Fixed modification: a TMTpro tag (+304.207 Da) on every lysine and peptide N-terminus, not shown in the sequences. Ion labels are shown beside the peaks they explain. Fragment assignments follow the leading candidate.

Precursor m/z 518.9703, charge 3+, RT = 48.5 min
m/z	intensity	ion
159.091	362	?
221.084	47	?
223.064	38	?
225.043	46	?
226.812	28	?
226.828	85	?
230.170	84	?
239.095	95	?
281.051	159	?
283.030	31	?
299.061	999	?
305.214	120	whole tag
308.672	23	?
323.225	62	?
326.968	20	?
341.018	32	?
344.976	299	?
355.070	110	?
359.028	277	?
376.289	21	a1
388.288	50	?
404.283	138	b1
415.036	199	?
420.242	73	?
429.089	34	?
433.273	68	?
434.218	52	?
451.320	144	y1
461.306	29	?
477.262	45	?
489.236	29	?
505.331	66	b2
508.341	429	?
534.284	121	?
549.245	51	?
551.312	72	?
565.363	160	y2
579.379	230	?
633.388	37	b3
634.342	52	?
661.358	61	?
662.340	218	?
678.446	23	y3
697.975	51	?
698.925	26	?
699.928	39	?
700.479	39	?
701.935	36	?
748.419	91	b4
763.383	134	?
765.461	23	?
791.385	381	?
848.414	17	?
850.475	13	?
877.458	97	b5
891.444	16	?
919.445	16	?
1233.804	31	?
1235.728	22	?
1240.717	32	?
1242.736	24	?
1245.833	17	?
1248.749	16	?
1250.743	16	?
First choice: VTQDEINK - highly likely, 90%
Modified residues: only the fixed ones
Monoisotopic mass: 1553.8910 Da
Matched intensity: 14%
Backbone bonds with an ion: 7 of 7
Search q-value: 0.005
Protein match: site-specific DNA-methyltransferase (adenine-specific) (hsdM, Q6MH61)
Location: 4-11
Measured neutral mass: 1553.889 Da

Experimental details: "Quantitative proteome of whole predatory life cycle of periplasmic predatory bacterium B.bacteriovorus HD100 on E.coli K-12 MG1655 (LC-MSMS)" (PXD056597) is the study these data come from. Species: Bdellovibrio bacteriovorus HD100. Experimental condition: strain: HD100 and K-12 MG1655; material: cell pellet; genotype: wild type; medium: Ca/HEPES buffer. The proteins were cleaved with trypsin. The experiment used Orbitrap Fusion Lumos as its mass spectrometer.